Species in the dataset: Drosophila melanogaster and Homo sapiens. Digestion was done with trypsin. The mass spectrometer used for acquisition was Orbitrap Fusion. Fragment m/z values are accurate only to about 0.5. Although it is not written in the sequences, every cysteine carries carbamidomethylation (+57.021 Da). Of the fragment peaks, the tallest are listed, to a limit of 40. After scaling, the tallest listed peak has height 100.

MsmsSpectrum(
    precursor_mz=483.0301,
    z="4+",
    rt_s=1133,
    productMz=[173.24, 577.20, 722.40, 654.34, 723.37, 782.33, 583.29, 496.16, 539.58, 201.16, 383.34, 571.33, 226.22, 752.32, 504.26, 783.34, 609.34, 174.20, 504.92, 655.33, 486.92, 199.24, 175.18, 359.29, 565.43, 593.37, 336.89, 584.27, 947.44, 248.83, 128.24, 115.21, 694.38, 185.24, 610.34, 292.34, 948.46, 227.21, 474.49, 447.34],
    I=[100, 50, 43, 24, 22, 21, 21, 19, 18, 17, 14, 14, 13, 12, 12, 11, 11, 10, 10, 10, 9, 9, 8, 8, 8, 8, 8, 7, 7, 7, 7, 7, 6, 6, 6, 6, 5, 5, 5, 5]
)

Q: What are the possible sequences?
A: SIIIRPLEPQQASHLAR
Probability: 99%

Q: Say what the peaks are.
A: 173.24 (a2), 201.16 (b2), 248.83 (y4++), 359.29 (y3), 496.16 (y4), 504.26 (y9++), 539.58 (y14+++), 577.20 (y15+++), 583.29 (y5 or b5), 654.34 (y6), 655.33 (y6 isotope), 752.32 (y13++), 782.33 (y7), 783.34 (y7 isotope)